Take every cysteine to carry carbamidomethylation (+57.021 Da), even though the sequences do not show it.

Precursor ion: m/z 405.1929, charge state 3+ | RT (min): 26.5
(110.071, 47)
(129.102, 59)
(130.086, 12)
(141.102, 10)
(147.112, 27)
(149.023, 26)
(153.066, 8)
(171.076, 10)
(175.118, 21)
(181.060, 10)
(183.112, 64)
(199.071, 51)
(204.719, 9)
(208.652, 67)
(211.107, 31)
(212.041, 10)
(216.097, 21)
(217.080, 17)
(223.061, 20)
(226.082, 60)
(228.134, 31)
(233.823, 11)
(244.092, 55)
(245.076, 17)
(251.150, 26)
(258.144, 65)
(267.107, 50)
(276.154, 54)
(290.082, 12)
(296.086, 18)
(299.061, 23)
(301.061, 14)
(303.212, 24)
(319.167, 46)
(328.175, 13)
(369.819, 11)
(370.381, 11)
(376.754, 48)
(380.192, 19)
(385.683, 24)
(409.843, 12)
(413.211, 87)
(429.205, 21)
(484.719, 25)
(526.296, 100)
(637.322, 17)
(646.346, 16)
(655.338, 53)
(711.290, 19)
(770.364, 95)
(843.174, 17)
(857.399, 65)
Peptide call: LNESN(deam)ELHEK
Probability: 0.99
Mods: deamidation on N5 | Molecular formula: C50H80N14O21 | Monoisotopic mass: 1212.5622 Da | Bonds covered: 8 of 9 | Protein: Coiled-coil domain-containing protein 158 (CCDC158, Q5M9N0) | Location: 94-103 | Species: Homo sapiens | Residues whose order the peaks leave open: L1-N2
What each peak is:
| m/z | ion |
|---|---|
| 110.071 | immonium H |
| 129.102 | y1-H2O+ |
| 130.086 | y1-NH3+ |
| 147.112 | y1+ |
| 199.071 | internal-ES-H2O |
| 211.107 | b2-NH3+ |
| 216.097 | internal-NE-CO |
| 217.080 | internal-ES |
| 226.082 | internal-NE-H2O |
| 228.134 | b2+ |
| 244.092 | internal-NE |
| 245.076 | internal-N(deam)E |
| 251.150 | internal-LH |
| 258.144 | y2-H2O+ |
| 267.107 | internal-HE |
| 276.154 | y2+ |
| 319.167 | y5-H2O++ |
| 328.175 | y5++ |
| 380.192 | internal-ELH |
| 385.683 | y6++ |
| 413.211 | y3+ |
| 429.205 | y7++ |
| 484.719 | y8-H2O++ |
| 526.296 | y4+ |
| 637.322 | y5-H2O+ |
| 655.338 | y5+ |
| 770.364 | y6+ |
| 857.399 | y7+ |

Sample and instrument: The analysed material came from Homo sapiens. Protein cleavage by trypsin. Peptides were fragmented with HCD.